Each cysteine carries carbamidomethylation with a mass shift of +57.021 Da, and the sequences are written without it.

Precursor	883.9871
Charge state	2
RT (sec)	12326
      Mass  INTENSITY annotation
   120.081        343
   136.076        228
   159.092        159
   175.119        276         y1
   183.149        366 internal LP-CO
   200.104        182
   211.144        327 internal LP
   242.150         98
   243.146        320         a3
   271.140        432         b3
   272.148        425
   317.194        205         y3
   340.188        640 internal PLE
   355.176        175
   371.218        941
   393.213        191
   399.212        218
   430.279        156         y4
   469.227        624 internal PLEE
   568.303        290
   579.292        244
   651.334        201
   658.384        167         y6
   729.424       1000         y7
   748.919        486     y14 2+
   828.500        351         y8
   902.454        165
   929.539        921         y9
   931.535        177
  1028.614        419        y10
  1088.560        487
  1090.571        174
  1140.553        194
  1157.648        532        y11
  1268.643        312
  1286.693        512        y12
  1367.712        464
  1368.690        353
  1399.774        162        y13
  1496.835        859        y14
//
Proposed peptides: {"(carb)-GGLPLEEVTVAEVLAAR": "99%"}
Chemical formula: C77H131N21O26 | Error: +1.3 ppm | Bond coverage: 12 of 16 | Protein's organism: Homo sapiens | Observed mass: 1765.960 Da | Order not fixed by the main ion series: G1-L3, E12-V13

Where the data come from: Sample: Homo sapiens. Sample details: material: FFPE prostate tissue; extract: whole cell protein extract; method: super-SILAC spike-in, SAX fractionation, Q Exactive. The proteins had been digested by trypsin. Spectra were acquired by HCD fragmentation.